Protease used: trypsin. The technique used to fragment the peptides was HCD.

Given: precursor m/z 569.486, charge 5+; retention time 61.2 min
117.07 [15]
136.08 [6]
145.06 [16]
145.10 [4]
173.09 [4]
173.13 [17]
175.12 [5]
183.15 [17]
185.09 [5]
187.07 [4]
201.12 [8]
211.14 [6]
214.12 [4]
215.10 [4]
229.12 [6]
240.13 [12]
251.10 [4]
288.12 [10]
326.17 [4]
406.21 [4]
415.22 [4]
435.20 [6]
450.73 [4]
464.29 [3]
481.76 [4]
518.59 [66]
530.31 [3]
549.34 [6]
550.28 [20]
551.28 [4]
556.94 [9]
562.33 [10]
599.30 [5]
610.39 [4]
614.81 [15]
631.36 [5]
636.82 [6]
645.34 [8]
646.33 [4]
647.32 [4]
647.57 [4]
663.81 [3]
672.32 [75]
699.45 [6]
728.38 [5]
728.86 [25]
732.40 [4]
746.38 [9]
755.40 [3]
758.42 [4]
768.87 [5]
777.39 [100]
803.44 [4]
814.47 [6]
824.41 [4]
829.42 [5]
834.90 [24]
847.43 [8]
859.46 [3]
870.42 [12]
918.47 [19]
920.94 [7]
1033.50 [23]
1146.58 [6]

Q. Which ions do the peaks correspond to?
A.
* 175.12 = y1
* 481.76 = y7++
* 550.28 = y8++
* 614.81 = y9++
* 672.32 = y10++
* 728.86 = y11++
* 777.39 = y12++
* 518.59 = y12+++
* 834.90 = y13++
* 556.94 = y13+++
* 870.42 = y14++
* 920.94 = y15++
* 824.41 = y20+++
* 145.06 = b2
* 663.81 = y10-NH3++
* 768.87 = y12-NH3++
* 240.13 = b3-H2O
* 636.82 = b12-H2O++
* 117.07 = a2
* 145.10 = internal TA-CO
* 173.09 = internal TA
* 173.13 = internal SL-CO
* 183.15 = internal PL-CO
* 187.07 = internal AD
* 201.12 = internal SL
* 211.14 = internal PL
* 229.12 = internal LD
* 288.12 = internal TAD
* 326.17 = internal DPI
* 435.20 = internal DYR
* 530.31 = internal YRPL
* 599.30 = internal PLTTAD
* 136.08 = Imm-Y

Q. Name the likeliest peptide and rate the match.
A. GSLDYRPLTTADPIDEHRIC(cam)VC(cam)VR (0.99)

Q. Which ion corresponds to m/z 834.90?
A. It is y13++ at m/z 834.90: the last 13 residues (DPIDEHRICVCVR), charge 2+.

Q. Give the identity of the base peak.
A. You are looking at y12++ at m/z 777.39, which corresponds to the last 12 residues (PIDEHRICVCVR), charge 2+.

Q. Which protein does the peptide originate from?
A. Kinesin-like protein KIF2A (KIF2A, O00139), residues 206 to 229.

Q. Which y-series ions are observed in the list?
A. y1, y7, y8, y9, y10, y11, y12, y13, y14, y15 and y20.